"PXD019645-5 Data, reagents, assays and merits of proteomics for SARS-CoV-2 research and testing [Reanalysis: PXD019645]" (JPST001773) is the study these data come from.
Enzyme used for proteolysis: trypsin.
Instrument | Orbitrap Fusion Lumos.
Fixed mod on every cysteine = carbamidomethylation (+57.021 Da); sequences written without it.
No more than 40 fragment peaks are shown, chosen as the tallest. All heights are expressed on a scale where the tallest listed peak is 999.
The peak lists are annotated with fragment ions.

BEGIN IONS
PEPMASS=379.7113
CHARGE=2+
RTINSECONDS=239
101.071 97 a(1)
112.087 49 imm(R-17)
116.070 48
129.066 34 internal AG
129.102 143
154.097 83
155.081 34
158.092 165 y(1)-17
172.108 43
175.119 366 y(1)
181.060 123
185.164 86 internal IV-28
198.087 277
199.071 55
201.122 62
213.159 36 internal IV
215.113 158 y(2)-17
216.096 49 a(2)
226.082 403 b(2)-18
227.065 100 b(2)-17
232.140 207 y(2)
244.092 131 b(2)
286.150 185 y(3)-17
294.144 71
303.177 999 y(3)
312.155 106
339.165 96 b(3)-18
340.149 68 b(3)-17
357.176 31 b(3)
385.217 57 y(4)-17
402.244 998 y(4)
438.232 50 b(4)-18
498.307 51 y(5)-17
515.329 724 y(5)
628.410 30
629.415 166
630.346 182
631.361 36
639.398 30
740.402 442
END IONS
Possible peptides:
1. QDIVAGR, 0.99
Mods: none | Monoisotopic mass: 757.4083 Da | Error: -0.3 ppm | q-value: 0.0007 | Measured neutral mass: 757.408 Da | Order taken from the database: Q1-D2